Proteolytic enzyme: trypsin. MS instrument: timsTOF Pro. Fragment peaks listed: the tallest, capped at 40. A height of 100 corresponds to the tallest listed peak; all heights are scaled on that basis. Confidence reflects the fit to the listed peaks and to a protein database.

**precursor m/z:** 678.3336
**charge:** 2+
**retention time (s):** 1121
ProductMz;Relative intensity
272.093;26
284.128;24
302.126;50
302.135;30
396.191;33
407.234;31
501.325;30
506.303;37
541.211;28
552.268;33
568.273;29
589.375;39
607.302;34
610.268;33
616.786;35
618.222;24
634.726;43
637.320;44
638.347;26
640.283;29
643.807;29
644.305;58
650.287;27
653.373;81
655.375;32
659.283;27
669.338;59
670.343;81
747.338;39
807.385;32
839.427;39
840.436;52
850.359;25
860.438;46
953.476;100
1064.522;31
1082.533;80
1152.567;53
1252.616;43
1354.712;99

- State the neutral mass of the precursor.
  1354.653 Da, where the mass equals 2 times (m/z − 1.00728).

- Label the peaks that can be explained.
  - y3 +M[+15.9949]LK, 407.23
- y4 +V, 506.30
- y5 +F, 653.37
- y6 +E[+57.0215], 839.43
- y7 +N, 953.48
- y8 +E, 1082.53
- b7, 850.36
- y5-CH4SO, 589.38
- y8-H2O, 1064.52
- y9-H2O 2+, 568.27
- int TAE, 302.14

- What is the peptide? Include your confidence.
  1. TTAENE[+57.0215]FVM[+15.9949]LK | probable, 90%

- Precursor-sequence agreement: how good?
  Using the theoretical m/z of 678.3292, one obtains an error of +6.5 ppm.

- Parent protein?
  Keratin, type II cytoskeletal 5 (KRT5, P13647, Homo sapiens), residues 266 to 276.

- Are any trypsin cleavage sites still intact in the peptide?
  Missed sites: 0.

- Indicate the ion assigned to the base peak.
  m/z 953.476, ion y7, the last 7 residues (NEFVMLK), charge 1+.